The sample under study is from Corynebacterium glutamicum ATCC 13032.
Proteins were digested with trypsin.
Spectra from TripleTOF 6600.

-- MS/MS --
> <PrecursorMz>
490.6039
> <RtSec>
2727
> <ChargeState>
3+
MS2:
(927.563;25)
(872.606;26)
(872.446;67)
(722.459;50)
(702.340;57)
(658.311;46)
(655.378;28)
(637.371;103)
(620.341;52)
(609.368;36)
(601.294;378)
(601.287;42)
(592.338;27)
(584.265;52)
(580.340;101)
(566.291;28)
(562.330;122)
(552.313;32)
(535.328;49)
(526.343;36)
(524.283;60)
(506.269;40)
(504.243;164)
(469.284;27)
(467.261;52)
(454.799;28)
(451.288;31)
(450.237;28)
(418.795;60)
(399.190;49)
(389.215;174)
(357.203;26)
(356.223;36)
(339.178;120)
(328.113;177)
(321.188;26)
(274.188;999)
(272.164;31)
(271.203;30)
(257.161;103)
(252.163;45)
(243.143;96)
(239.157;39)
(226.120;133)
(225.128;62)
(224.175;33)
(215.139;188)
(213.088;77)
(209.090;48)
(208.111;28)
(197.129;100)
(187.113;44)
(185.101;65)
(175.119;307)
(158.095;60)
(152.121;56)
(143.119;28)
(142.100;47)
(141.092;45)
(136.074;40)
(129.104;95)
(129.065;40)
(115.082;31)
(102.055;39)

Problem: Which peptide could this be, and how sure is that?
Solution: ELNKLGLTPDDVR
Probability correct: 0.99
Other candidates: nothing close

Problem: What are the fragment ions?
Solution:
175.119 y1
274.188 y2
389.215 y3
504.243 y4
601.294 y5
702.340 y6
872.446 y8
243.143 b4^2
655.378 b6
158.095 y1-17
257.161 y2-17
584.265 y5-17
467.261 b4-18
580.340 b5-18
637.371 b6-18
102.055 a1
215.139 a2
213.088 int. PD
328.113 int. PDD

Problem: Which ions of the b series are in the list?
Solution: b4 and b6.